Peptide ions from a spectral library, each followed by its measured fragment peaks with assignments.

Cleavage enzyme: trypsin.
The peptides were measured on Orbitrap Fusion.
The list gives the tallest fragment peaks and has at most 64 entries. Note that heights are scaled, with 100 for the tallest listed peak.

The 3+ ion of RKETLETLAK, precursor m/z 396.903
129.102	58 = y1-H2O
130.086	39 = y1-NH3
136.075	10
147.112	46 = y1
169.133	6
173.426	7
187.144	24 = int(TL-CO)
198.621	8 = b3-H2O++
200.139	8 = y2-H2O
207.626	6 = b3++
213.087	7
215.139	19 = int(TL)
218.150	49 = y2
235.148	5
244.153	10
249.145	13 = b4-H2O++
258.150	7 = b4++
278.682	13
283.176	5
285.203	11 = b2
291.690	34
292.186	8
300.695	100
305.688	17 = b5-H2O++
308.161	6
314.693	9 = b5++
326.171	14 = int(ETL-H2O)
331.234	16 = y3
344.182	11 = int(ETL)
356.211	5
365.217	15
379.213	8 = b6++
384.897	6
386.251	6 = a3
390.900	40 = p-H2O+++
391.568	8
411.727	7
414.246	22 = b3
415.740	8
420.733	28 = b7-H2O++
429.738	15 = b7++
431.272	6
432.281	47 = y4
447.255	9
463.277	14
471.272	5
472.282	16
477.274	11 = b8-H2O++
486.280	9 = b8++
487.297	8 = a4
497.283	25 = b4-H2O
515.293	20 = b4
525.288	6
543.313	26 = y5-H2O
561.325	62 = y5
600.383	7 = a5
626.326	10
628.377	13 = b5
644.338	8
674.408	16 = y6
757.422	11 = b6
775.452	6 = y7
840.456	11 = b7-H2O
858.468	12 = b7
How sure: 0.99

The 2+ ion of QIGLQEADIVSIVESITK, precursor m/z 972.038
173.404	9
173.425	41
193.728	7
197.127	13
214.154	35 = a2
242.149	28 = b2
248.160	19 = y2
258.108	14 = int(QE)
299.171	40 = b3
367.233	25
395.231	15 = b4-NH3
412.257	26 = b4
448.276	20 = y4
482.952	11
501.550	11
522.297	13 = b5-H2O
523.283	18 = b5-NH3
577.316	21 = y5
652.329	43 = b6-NH3
676.384	28 = y6
838.394	18 = b8-NH3
876.501	64 = y8
963.031	100 = p-H2O++
975.571	46 = y9
1018.520	13
1088.646	23 = y10
1203.681	49 = y11
1274.709	45 = y12
1352.750	12
1403.755	54 = y13
1515.774	15
1531.832	23 = y14
1532.784	23
1701.913	29 = y16
How sure: 0.99

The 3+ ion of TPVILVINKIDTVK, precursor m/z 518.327
130.086	13 = y1-NH3
136.075	62
143.117	10
147.112	22 = y1
149.044	14
159.091	12
167.054	15
169.133	14
171.112	24 = a2
173.426	19
175.118	11
179.037	14
185.164	26
197.128	16
199.107	17 = b2
213.159	15
227.175	7
279.097	8
281.050	30
294.180	10
298.174	10 = b3
299.061	100
326.244	12 = int(VIL)
344.976	13
347.229	9 = y3
356.710	7
359.028	14
388.254	7
415.037	38
425.201	10
425.536	11
462.253	7 = y4
465.787	7 = y8++
484.644	47 = y13+++
486.269	8
512.559	10
515.320	12 = y9++
522.370	7
571.861	26 = y10++
575.334	14 = y5
580.757	7
615.307	19
628.402	39 = y11++
628.798	7
631.829	8
632.329	9
637.297	15
637.801	20
660.392	21
663.346	17
667.345	8
677.935	35 = y12++
694.816	7
695.316	21
701.386	10
708.380	14
726.465	12 = y13++
778.374	13
779.380	25
817.474	23 = y7
849.426	10
906.446	15
930.555	16 = y8
1029.625	11 = y9
How sure: 0.99